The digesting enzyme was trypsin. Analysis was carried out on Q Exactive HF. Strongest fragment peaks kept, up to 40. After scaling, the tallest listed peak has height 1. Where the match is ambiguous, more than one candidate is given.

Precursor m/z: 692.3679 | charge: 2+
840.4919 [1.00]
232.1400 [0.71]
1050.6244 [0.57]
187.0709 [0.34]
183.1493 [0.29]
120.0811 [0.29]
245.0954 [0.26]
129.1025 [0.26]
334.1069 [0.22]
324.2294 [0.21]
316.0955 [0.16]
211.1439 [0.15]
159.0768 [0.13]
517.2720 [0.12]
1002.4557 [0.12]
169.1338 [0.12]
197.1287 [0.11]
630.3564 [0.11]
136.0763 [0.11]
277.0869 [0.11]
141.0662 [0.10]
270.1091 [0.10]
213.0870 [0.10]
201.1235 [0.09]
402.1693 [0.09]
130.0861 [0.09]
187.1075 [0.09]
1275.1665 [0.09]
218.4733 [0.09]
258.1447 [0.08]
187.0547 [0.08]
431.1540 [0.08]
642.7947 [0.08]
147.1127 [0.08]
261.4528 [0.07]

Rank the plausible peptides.
  GEM(+15.99)PLPILVADGR, 99%

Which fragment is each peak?
m/z 159.08: a2
m/z 183.15: int(PL-CO)
m/z 187.07: b2
m/z 211.14: int(PL)
m/z 232.14: y2
m/z 245.10: int(M(+15.99)P)
m/z 270.11: b3-CH4SO
m/z 277.09: int(EM(+15.99))
m/z 316.10: b3-H2O
m/z 324.23: int(LPI)
m/z 334.11: b3
m/z 431.15: b4
m/z 517.27: y5
m/z 630.36: y6
m/z 840.49: y8
m/z 1050.62: y10

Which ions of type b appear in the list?
b2, b3 and b4.

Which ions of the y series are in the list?
y2, y5, y6, y8 and y10.

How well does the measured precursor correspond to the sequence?
That is an error of -1.1 ppm, since the calculated m/z is 692.3687.